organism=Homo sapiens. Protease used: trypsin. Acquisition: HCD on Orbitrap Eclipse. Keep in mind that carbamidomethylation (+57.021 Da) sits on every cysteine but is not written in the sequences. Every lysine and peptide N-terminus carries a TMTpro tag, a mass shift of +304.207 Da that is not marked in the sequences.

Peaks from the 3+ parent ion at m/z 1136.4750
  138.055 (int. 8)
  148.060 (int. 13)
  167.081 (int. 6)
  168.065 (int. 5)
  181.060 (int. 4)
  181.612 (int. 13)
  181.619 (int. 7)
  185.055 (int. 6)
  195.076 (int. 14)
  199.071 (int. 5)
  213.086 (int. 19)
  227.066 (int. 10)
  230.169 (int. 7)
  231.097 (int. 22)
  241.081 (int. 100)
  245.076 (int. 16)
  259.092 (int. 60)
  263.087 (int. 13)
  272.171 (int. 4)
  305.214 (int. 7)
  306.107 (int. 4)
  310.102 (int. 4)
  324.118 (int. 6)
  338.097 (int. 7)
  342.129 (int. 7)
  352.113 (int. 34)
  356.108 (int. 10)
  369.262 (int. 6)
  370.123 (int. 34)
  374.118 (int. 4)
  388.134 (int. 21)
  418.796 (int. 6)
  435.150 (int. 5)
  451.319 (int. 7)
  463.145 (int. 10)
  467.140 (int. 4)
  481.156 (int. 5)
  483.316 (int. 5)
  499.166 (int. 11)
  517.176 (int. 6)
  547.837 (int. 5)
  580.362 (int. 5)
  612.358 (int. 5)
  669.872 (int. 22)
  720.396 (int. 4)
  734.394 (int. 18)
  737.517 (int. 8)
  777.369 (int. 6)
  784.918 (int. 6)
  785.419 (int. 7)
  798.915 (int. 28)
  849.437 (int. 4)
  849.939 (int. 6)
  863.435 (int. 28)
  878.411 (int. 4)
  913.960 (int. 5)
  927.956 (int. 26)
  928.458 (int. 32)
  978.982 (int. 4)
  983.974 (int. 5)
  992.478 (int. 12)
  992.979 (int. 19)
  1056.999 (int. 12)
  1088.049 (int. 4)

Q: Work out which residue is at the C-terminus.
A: E = glutamate.

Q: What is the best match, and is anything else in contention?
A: KVEEEDEEEEEEEEEEEEEEDE
Reliability: confident, 99%

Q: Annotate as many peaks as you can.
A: 148.060 -> y1, 245.076 -> y2-H2O, 263.087 -> y2, 305.214 -> cleaved tag, 369.262 -> b1(2+), 370.123 -> internal-EEE-H2O, 374.118 -> y3-H2O, 388.134 -> internal-EEE, 418.796 -> b2(2+), 483.316 -> b3(2+), 517.176 -> internal-EEEE, 547.837 -> b4(2+), 612.358 -> b5(2+), 669.872 -> b6(2+), 734.394 -> b7(2+), 737.517 -> b1, 798.915 -> b8(2+), 863.435 -> b9(2+), 927.956 -> b10(2+), 928.458 -> b10(2+)+i, 992.478 -> b11(2+), 992.979 -> b11(2+)+i, 1056.999 -> b12(2+)